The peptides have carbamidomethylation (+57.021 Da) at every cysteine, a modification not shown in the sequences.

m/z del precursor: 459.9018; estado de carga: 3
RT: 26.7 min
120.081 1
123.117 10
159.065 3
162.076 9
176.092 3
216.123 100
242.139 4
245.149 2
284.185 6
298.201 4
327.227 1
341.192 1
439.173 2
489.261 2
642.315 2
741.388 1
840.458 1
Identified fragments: 341.192 is y3 +GHK, 642.315 is y6 +SVD, 741.388 is y7 +V, 840.458 is y8 +V, 489.261 is y9 2+ +H
Top candidate: VDWHVVSVDGHK
Assignment confidence: 0.90
Alternative assignments: none in contention
Precursor mass error: -0.1 ppm
Share of listed intensity explained: 4%
Bond coverage: 5 of 11
Protein: Protein YobA (yobA, P0AA57)
Protein positions: 103-114
Organism: Escherichia coli
Peptide ends: one end was not made by the enzyme
Residues the ladder does not order: V1-W3, S7-D9, G10-K12

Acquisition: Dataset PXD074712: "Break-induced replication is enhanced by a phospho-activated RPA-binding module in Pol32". The study's record names Escherichia coli and Saccharomyces cerevisiae. Trx-Pol32 RBM kinase reactions were reduced with TCEP, alkylated with iodoacetamide, desalted, digested with trypsin, cleaned up on C18, with optional TiO2 phosphopeptide enrichment. nanoLC on PepMap Neo C18, Orbitrap Exploris 480 with FAIMS, DDA HCD. Experimental condition: material: recombinant Trx-Pol32 RBM (aa 248-264) fusion protein expressed in E. coli; treatment: in vitro kinase reaction with TAP-tagged Cdc7. Digestion of the proteins employed trypsin. Acquisition: HCD on Orbitrap Exploris 480.